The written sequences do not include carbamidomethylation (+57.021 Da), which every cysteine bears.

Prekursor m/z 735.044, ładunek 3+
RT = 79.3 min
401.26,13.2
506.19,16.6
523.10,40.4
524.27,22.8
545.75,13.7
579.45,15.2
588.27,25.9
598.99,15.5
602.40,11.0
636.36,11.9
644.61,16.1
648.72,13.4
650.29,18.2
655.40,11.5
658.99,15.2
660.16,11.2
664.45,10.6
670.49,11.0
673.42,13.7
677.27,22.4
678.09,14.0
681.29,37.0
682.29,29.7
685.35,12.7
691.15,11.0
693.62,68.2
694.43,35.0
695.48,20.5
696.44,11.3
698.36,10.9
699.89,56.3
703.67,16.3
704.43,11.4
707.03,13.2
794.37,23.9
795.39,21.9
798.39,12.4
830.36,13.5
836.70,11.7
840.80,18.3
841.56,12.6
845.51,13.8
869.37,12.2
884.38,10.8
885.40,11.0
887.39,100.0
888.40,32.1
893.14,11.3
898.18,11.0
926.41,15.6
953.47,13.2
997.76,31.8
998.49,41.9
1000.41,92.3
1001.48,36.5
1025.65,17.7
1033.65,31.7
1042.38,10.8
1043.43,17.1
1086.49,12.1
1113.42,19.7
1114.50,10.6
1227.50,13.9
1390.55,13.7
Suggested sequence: HAAENPGK(+8)YNILGTNTIMDK(+8)
How sure: 99%
Next best: none found
Monoisotopic mass: 2202.1074 Da | Explained intensity: 41% | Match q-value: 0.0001 | Order not shown by the fragments: A3-E4, P6-G7, T14-T16, I17-K20
Peak assignments: b5 523.10, b10 2+ 545.75, b11 2+ 602.40, b12 2+ 658.99, b7 677.27, y7 830.36, y15 2+ 840.80, b16 2+ 845.51, y8-H2O 869.37, y8 887.39, y8 iso1 888.40, y16 2+ 898.18, y18 2+ 998.49, y9 1000.41, y9 iso1 1001.48, y19 2+ 1033.65, y10 1113.42, y10 iso1 1114.50, y11 1227.50, y12 1390.55

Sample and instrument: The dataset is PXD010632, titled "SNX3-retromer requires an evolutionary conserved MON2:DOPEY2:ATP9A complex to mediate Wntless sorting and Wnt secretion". Source organism: Homo sapiens. The study identifies interaction partners of the retromer-associated sorting nexin SNX3 in human cells to understand how SNX3-retromer sorts the Wnt chaperone Wntless. GFP, GFP-SNX3 and GFP-SNX12 expressing RPE-1 cells were SILAC-labelled, immunoisolated with GFP traps, pooled and analysed together in one multiplexed LC-MS/MS dataset. Digestion protease: trypsin. Precursors were fragmented using CID; instrument: LTQ Orbitrap Velos. The fragment scans are low resolution (about ±0.5 m/z).